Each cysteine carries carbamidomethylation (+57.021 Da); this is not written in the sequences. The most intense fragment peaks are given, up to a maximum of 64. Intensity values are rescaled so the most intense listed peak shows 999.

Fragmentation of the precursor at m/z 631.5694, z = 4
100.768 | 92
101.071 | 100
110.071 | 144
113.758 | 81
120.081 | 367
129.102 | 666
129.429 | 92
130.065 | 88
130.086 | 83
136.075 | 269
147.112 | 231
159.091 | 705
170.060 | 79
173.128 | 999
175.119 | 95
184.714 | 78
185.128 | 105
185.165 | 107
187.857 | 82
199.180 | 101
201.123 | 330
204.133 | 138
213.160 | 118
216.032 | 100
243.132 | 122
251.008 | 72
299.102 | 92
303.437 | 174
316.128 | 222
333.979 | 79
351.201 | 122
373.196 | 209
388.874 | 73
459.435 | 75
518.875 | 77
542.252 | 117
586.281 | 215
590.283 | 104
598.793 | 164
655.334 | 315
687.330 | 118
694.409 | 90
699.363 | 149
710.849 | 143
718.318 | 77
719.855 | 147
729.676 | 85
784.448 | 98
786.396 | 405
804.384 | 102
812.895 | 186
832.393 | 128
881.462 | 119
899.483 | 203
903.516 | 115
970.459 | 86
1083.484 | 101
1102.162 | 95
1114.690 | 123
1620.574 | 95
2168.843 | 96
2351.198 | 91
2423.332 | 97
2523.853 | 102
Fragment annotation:
* 147.112 = y1
* 204.133 = y2
* 351.201 = y3
* 832.393 = y7
* 1083.484 = y9
* 542.252 = y9^2
* 598.793 = y10^2
* 655.334 = y11^2
* 719.855 = y12^2
* 812.895 = y13^2
* 201.123 = b2
* 687.330 = b7
* 786.396 = b8
* 899.483 = b9
* 129.102 = y1-18
* 130.086 = y1-17
* 590.283 = y10-17^2
* 710.849 = y12-18^2
* 804.384 = y13-17^2
* 881.462 = b9-18
* 173.128 = a2
* 185.165 = int. VI-28
* 213.160 = int. VI
* 243.132 = int. EL
* 316.128 = int. WE
* 101.071 = immonium Q
* 110.071 = immonium H
* 120.081 = immonium F
* 159.091 = immonium W
Possible sequences:
#1 TVGGKEDVIWELLNHAQEH[Oxidation]FGK (confidence 0.70)
#2 anything else (confidence 0.30)
Precursor neutral mass: 2522.248 Da

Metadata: Species listed for the study: Homo sapiens and Mycobacterium tuberculosis H37Rv. Conditions of this sample: material: exhaled breath condensate; extract: total protein, trypsin digest. Protease: trypsin. MS/MS acquired on Q Exactive HF-X.